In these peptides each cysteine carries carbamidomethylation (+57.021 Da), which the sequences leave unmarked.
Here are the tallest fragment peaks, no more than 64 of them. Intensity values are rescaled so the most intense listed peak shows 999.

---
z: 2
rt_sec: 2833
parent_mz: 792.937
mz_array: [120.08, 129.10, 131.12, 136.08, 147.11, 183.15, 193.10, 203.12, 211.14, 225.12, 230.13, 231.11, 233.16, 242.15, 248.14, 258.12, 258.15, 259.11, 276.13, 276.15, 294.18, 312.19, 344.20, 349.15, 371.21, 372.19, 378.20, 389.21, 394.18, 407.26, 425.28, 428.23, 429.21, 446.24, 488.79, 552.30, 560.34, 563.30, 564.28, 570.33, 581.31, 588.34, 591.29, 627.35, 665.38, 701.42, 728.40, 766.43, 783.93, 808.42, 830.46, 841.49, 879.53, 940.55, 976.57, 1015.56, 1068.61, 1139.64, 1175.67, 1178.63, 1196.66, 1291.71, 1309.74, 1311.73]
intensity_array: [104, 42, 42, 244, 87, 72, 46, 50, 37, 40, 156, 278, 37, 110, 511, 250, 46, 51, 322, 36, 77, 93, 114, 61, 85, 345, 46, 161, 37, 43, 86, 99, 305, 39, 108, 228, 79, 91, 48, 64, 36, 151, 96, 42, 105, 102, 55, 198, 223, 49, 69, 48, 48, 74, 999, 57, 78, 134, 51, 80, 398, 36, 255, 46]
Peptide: QFLGYPITLYLEK
Estimated confidence: about even
Alternative assignments: QFIGYPITLYLEK, about even
Fragment matches (best match): 120.08 [Imm-F], 129.10 [y1-H2O], 136.08 [Imm-Y], 147.11 [y1], 183.15 [internal-PI-CO], 211.14 [internal-PI], 248.14 [a2], 258.12 [b2-H2O], 258.15 [y2-H2O], 259.11 [b2-NH3], 276.13 [b2], 276.15 [y2], 294.18 [internal-PIT-H2O], 312.19 [internal-PIT], 371.21 [b3-H2O], 372.19 [b3-NH3], 378.20 [internal-TLY], 389.21 [b3], 425.28 [internal-PITL], 428.23 [b4-H2O], 429.21 [b4-NH3], 446.24 [b4], 488.79 [y8 2+], 552.30 [y4], 570.33 [y9 2+], 588.34 [internal-PITLY], 591.29 [b5-H2O], 665.38 [y5], 701.42 [internal-PITLYL], 766.43 [y6], 783.93 [precursor-H2O 2+], 879.53 [y7], 976.57 [y8], 1015.56 [b9-H2O], 1139.64 [y9], 1178.63 [b10-H2O], 1196.66 [b10], 1291.71 [b11-H2O], 1309.74 [b11]

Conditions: Derived from Homo sapiens. Recorded for this sample: run type: fraction series; strain: Hep3B; material: cells; health: hepatocellular carcinoma; method: Q Exactive, data-dependent LC-MS/MS; fraction: fraction 16. Peptide fragmentation: HCD.